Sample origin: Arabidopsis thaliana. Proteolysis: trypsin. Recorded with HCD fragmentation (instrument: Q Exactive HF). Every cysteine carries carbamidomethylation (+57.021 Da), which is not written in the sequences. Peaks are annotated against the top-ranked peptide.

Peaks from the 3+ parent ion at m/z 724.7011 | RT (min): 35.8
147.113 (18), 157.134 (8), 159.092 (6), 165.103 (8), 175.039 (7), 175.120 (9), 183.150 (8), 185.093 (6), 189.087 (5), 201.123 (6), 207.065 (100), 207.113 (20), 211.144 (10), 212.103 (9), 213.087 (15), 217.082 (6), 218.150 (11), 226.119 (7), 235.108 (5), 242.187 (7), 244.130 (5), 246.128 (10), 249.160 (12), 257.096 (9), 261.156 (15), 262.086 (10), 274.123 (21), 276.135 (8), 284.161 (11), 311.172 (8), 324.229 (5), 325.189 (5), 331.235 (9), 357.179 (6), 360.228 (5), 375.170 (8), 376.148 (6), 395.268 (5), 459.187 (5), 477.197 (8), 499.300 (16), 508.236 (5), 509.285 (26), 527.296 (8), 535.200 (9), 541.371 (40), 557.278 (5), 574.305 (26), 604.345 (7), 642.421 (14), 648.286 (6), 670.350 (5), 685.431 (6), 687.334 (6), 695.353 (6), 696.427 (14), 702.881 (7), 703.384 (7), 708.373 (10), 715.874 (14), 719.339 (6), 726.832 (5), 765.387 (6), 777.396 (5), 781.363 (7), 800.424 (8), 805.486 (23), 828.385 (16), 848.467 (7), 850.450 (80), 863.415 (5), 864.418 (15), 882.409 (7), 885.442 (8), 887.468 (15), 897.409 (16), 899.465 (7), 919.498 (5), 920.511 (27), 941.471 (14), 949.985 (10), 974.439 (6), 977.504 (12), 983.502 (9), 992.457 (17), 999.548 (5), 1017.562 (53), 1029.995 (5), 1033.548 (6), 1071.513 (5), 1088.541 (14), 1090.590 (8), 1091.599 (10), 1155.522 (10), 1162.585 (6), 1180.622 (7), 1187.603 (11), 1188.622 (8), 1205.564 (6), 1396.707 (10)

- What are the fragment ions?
  147.113 y1; 218.150 y2; 331.235 y3; 541.371 y5; 642.421 y6; 805.486 y7; 920.511 y8; 1017.562 y9; 509.285 y9++; 1180.622 y10; 1396.707 y12; 899.465 y15++; 949.985 y16++; 1029.995 y17++; 274.123 b2; 375.170 b3; 535.200 b4; 648.286 b5; 863.415 b7; 992.457 b8; 1155.522 b9; 201.123 y2-NH3; 999.548 y9-H2O; 941.471 y16-NH3++; 974.439 b8-H2O; 246.128 a2; 324.229 PLL internal; 376.148 YPD internal; 395.268 PLLA internal; 477.197 SEYP internal; 687.334 PDYTPL internal

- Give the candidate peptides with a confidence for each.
  LCTCLKSEYPDYTPLLAK, 99%

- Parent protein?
  Tripeptidyl-peptidase 2 (TPP2, F4JVN6), residues 1173 to 1190; number of other genes with the same peptide: 3.

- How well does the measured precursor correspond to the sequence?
  Expected m/z 724.6954; deviation +7.9 ppm.